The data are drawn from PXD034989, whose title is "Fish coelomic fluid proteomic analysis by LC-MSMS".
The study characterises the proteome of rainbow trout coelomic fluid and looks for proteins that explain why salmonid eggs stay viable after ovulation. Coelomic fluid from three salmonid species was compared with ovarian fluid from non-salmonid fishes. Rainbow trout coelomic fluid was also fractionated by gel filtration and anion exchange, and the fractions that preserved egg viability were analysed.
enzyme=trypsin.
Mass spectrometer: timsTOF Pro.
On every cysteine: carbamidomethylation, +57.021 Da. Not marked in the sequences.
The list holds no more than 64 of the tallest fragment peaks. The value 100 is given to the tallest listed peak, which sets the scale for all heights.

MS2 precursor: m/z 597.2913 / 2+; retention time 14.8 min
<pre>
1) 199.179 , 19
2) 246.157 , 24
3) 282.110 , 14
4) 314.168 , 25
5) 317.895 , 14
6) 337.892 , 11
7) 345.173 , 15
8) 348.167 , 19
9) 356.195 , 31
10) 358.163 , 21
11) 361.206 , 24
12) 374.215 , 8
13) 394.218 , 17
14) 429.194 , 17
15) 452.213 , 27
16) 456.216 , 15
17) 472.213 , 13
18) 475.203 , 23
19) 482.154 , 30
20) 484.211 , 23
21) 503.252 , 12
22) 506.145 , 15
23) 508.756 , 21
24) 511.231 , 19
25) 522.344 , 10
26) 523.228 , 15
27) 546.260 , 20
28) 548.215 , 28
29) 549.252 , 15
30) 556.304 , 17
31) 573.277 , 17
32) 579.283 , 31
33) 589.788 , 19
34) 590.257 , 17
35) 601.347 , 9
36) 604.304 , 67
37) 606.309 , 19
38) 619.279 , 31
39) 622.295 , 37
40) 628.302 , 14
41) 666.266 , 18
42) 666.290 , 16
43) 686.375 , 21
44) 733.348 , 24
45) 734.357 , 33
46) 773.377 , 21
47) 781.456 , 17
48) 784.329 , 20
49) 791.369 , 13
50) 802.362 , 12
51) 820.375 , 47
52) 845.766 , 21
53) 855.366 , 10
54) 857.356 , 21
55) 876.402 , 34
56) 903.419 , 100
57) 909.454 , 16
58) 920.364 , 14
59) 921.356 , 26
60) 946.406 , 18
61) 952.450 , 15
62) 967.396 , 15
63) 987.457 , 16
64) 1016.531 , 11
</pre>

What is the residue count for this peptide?
Its length is 10 residues.

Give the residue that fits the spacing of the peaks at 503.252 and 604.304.
The separation is 101.052, consistent with threonine (T) at residue mass 101.048.

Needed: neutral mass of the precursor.
1192.568 Da, from (m/z − 1.00728) × 2.

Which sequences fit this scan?
LLM(+15.99)SETEQAR (prob. 99%)

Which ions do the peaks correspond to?
903.419 is y8-CH4SO; 604.304 is y5; 820.375 is b7; 356.195 is b3-H2O; 452.213 is y8-CH4SO^2; 246.157 is y2; 733.348 is y6; 484.211 is y8^2; 475.203 is y8-H2O^2; 199.179 is a2; 503.252 is y4; 802.362 is b7-H2O; 374.215 is b3